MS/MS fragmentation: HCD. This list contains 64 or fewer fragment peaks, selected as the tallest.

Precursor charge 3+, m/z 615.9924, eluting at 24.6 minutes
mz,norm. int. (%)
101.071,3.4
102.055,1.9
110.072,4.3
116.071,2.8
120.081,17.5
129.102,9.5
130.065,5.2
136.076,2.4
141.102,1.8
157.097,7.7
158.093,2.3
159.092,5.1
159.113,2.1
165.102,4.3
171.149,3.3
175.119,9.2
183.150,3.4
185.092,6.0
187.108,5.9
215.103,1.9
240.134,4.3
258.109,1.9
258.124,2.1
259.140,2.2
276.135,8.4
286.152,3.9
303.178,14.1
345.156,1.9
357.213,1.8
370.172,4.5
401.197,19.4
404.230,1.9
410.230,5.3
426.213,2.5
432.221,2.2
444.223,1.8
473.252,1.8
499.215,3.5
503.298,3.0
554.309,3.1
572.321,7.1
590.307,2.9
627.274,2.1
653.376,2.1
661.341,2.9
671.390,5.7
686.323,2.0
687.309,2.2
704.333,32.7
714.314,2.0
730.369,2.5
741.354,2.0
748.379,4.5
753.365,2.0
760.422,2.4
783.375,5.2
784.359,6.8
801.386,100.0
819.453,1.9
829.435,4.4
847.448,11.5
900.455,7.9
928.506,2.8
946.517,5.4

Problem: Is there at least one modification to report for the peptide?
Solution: No, nothing to report.

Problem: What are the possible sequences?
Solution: FQKWASVVVPSGQEQR, probability 0.99

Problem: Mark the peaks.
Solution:
  801.386 y7
  704.333 y6
  401.197 y7++
  120.081 imm. F
  303.178 y2
  847.448 b7
  175.119 y1
  276.135 b2
  900.455 y8
  157.097 PS-CO internal
  784.359 y7-NH3
  185.092 PS internal
  187.108 SV internal
  946.517 b8
  783.375 y7-H2O
  159.092 imm. W
  748.379 b6
  370.172 PSGQ internal
  829.435 b7-H2O
  286.152 y2-NH3
  499.215 PSGQE internal
  101.071 imm. Q
  590.307 b4
  661.341 b5
  928.506 b8-H2O
  730.369 b6-H2O
  158.093 y1-NH3
  432.221 y3
  687.309 y6-NH3
  627.274 PSGQEQ internal
  159.113 SV-CO internal
  258.124 b2-H2O
  686.323 y6-H2O
  102.055 imm. E
  819.453 a7
  404.230 b3
  258.109 QE internal
  345.156 WAS internal
  444.223 WASV internal
  473.252 KWAS internal
  357.213 ASVV internal

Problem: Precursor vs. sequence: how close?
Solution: The m/z should be 615.9917 in theory, so the error is +1.1 ppm.

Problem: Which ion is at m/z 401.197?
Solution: The peak at m/z 401.197 belongs to y7++, i.e. the last 7 residues (PSGQEQR), charge 2+.

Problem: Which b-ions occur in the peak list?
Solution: b2, b3, b4, b5, b6, b7 and b8.